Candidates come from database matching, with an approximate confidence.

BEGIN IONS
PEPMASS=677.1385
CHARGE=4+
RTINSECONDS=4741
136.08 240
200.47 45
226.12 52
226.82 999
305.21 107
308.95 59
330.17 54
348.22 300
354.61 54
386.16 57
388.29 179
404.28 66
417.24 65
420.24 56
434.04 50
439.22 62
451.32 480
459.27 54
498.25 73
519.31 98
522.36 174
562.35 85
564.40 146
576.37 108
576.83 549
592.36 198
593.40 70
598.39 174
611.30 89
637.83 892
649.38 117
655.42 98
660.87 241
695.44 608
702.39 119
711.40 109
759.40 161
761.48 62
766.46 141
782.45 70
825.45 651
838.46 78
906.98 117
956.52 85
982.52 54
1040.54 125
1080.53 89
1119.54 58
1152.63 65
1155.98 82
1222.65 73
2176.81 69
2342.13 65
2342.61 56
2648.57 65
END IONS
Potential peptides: {"(tmtpro)-DQGK(tmtpro)DPATLDYVVPFK(tmtpro)": "near certain"}
Chemical formula: C106[13C]21H200N22[15N]6O35; Share of listed intensity explained: 44%; Bond coverage: 11 of 15; Measured neutral mass: 2704.525 Da; Order not shown by the fragments: Q2-K4, P6-A7, L9-D10
Explained peaks: 451.32 is y1 | 598.39 is y2 | 695.44 is y3 | 348.22 is y3^2 | 420.24 is b1 | 519.31 is b4^2 | 576.83 is b5^2 | 660.87 is b7^2 | 711.40 is b8^2 | 825.45 is b10^2 | 906.98 is b11^2 | 956.52 is b12^2 | 702.39 is b8-H2O^2 | 498.25 is PATLD internal | 136.08 is immonium Y | 305.21 is cleaved tag

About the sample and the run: Proteins were cut into peptides with trypsin. Mass spectrometer: Orbitrap Fusion Lumos.